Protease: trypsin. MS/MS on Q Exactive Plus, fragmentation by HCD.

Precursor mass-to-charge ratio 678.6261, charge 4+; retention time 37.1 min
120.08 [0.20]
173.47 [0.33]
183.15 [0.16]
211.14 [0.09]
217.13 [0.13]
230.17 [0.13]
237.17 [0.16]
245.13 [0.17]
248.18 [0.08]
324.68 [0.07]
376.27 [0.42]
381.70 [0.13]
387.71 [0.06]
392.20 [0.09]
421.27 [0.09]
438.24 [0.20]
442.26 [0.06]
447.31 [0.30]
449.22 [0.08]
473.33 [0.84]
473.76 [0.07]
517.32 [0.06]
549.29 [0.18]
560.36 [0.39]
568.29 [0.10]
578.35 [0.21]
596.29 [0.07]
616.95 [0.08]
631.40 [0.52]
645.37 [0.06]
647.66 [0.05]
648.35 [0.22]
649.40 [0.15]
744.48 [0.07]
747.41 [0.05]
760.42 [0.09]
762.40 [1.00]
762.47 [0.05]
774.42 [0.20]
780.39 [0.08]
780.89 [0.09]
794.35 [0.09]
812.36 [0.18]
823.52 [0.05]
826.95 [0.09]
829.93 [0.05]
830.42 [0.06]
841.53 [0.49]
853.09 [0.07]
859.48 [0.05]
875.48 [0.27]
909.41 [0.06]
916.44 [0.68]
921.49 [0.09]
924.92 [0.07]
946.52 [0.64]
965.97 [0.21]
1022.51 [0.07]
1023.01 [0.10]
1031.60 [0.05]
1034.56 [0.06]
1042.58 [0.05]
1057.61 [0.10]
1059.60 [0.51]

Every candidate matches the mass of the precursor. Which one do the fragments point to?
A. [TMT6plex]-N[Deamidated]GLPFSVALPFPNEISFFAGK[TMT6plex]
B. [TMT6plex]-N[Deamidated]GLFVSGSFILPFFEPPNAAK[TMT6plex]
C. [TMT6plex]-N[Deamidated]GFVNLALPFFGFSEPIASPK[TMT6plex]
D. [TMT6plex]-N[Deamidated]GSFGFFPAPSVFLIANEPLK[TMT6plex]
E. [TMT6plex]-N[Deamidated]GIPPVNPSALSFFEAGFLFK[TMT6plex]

C; [TMT6plex]-N[Deamidated]GFVNLALPFFGFSEPIASPK[TMT6plex]. b and y ions that find a matching peak: 1 for A, 2 for B, 16 for C, 1 for D and 1 for E.

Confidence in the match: high
Annotation: 120.08 -> immonium F, 183.15 -> int LP-CO, 211.14 -> int LP, 217.13 -> int PF-CO, 230.17 -> whole tag, 237.17 -> y2++, 245.13 -> int PF, 376.27 -> y1+, 392.20 -> int PFF, 421.27 -> y6++, 449.22 -> int PFFG, 473.33 -> y2+, 549.29 -> b3+, 560.36 -> y3+, 596.29 -> int PFFGF, 631.40 -> y4+, 648.35 -> b4+, 744.48 -> y5+, 762.40 -> b5+, 823.52 -> y6-H2O+, 826.95 -> y13++, 841.53 -> y6+, 875.48 -> b6+, 946.52 -> b7+, 1042.58 -> b8-NH3+, 1057.61 -> y8+, 1059.60 -> b8+